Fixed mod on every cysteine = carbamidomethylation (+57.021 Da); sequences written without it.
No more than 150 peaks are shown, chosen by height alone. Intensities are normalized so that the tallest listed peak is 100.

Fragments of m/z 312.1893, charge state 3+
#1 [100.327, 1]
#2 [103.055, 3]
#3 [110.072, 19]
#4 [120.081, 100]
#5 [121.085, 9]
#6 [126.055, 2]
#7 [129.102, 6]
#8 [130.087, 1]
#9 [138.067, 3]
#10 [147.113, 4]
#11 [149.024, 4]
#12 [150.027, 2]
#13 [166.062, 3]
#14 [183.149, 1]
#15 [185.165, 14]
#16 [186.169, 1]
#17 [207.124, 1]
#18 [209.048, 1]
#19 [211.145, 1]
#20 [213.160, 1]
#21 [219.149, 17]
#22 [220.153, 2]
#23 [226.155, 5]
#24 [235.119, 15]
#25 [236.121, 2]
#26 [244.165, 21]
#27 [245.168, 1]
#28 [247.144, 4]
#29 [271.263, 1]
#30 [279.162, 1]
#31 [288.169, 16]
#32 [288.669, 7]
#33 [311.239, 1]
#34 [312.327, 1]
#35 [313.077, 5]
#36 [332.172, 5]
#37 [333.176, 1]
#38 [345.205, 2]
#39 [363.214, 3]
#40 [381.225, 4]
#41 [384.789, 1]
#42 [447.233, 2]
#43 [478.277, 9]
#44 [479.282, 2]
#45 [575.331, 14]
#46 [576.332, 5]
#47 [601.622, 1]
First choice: FVIPPHPK
Confidence: 99%
Monoisotopic mass: 933.5436 Da
Precursor error: +2.6 ppm
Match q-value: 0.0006
Protein: NHS-like protein 3 (NHSL3, Q9P206)
Organism: Homo sapiens
Precursor neutral mass: 933.546 Da
Order taken from the database: F1-V2
Fragment assignments:
110.072 imm(H)
120.081 imm(F)
121.085 imm(F) isotope
129.102 y1-H2O
130.087 y1-NH3
147.113 y1
183.149 int IP-CO
185.165 int VI-CO
186.169 int VI-CO isotope
207.124 int PH-CO
211.145 int IP
213.160 int VI
219.149 a2
220.153 a2 isotope
226.155 y2-H2O
235.119 int PH
236.121 int PH isotope
244.165 y2
245.168 y2 isotope
247.144 b2
288.169 y5 2+
288.669 y5 2+ isotope
332.172 int PPH
333.176 int PPH isotope
363.214 y3-H2O
381.225 y3
478.277 y4
479.282 y4 isotope
575.331 y5
576.332 y5 isotope

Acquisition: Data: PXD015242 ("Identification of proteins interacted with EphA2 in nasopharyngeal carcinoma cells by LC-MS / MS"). Source species: Homo sapiens. Recorded for this sample: strain: 5-8F nasopharyngeal carcinoma cell line; material: cell lysate; health: nasopharyngeal carcinoma; extract: anti-EphA2 co-immunoprecipitate, SDS-PAGE in-gel tryptic digest. enzyme=trypsin. The peptide ions were fragmented by HCD; the mass spectrometer was Q Exactive.